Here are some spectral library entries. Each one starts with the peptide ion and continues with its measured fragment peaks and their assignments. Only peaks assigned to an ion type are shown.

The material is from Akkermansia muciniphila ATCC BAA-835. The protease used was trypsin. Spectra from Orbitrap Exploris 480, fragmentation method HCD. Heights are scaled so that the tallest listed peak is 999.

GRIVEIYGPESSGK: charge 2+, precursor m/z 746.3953
(129.102,587) (y1-H2O)
(130.086,145) (y1-NH3)
(147.113,370) (y1)
(186.123,140) (y2-H2O)
(197.103,160) (b2-NH3)
(204.134,574) (y2)
(291.166,492) (y3)
(378.199,736) (y4)
(426.282,158) (b4)
(555.326,469) (b5)
(604.295,398) (y6)
(661.315,733) (y7)
(668.409,600) (b6)
(803.478,216) (a7)
(824.378,472) (y8)
(831.472,999) (b7)
(888.495,904) (b8)
(937.463,254) (y9)
(1066.505,205) (y10)
(1086.590,283) (a10)
(1114.586,841) (b10)
(1201.617,399) (b11)
(1260.656,194) (y12-H2O)
(1278.664,149) (y12)
(1288.648,423) (b12)
(1345.675,340) (b13)
Conf.: near certain

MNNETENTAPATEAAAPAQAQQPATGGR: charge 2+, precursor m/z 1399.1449
(289.162,115) (y3)
(390.210,82) (y4)
(489.176,61) (b4)
(541.265,40) (int. PATEAA)
(558.299,659) (y6)
(686.359,151) (y7)
(701.257,36) (b6-H2O)
(719.267,49) (b6)
(814.420,105) (y8)
(816.280,35) (b7-NH3)
(833.310,41) (b7)
(885.455,161) (y9)
(916.348,52) (b8-H2O)
(917.335,80) (b8-NH3)
(934.355,88) (b8)
(987.384,137) (b9-H2O)
(988.372,258) (b9-NH3)
(1005.395,132) (b9)
(1013.521,76) (y10)
(1164.580,35) (y12-NH3)
(1181.603,999) (y12)
(1252.640,290) (y13)
(1323.678,145) (y14)
(1394.716,140) (y15)
(1523.760,62) (y16)
(1599.673,34) (b16-NH3)
(1624.810,57) (y17)
(1792.895,347) (y19)
(1863.934,52) (y20)
Conf.: near certain

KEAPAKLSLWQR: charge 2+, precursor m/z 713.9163
(175.119,340) (y1)
(240.134,205) (b2-H2O)
(329.182,377) (b3)
(549.825,336) (y9++)
(585.343,677) (y10++)
(649.866,172) (y11++)
(689.373,365) (y5)
(705.397,294) (precursor-NH3++)
(802.456,454) (y6)
(930.554,180) (y7)
(1001.591,169) (y8)
(1098.642,999) (y9)
(1169.681,312) (y10)
Conf.: near certain

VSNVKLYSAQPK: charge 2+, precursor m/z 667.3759
(101.072,59) (Imm-Q)
(129.102,337) (y1-H2O)
(147.113,85) (y1)
(159.113,67) (a2)
(187.107,83) (b2)
(226.156,147) (y2-H2O)
(244.165,999) (y2)
(283.140,119) (b3-H2O)
(301.150,457) (b3)
(354.213,66) (y3-H2O)
(355.199,119) (y3-NH3)
(372.225,293) (y3)
(400.219,206) (b4)
(443.261,63) (y4)
(467.772,100) (y8++)
(517.306,62) (y9++)
(530.292,165) (y5)
(574.327,184) (y10++)
(617.843,375) (y11++)
(623.387,61) (b6-H2O)
(641.401,180) (b6)
(658.866,178) (precursor-NH3++)
(693.357,443) (y6)
(804.458,95) (b7)
(806.442,605) (y7)
(934.536,713) (y8)
(962.537,109) (b9)
(1033.606,115) (y9)
(1090.588,243) (b10)
(1147.651,71) (y10)
Conf.: near certain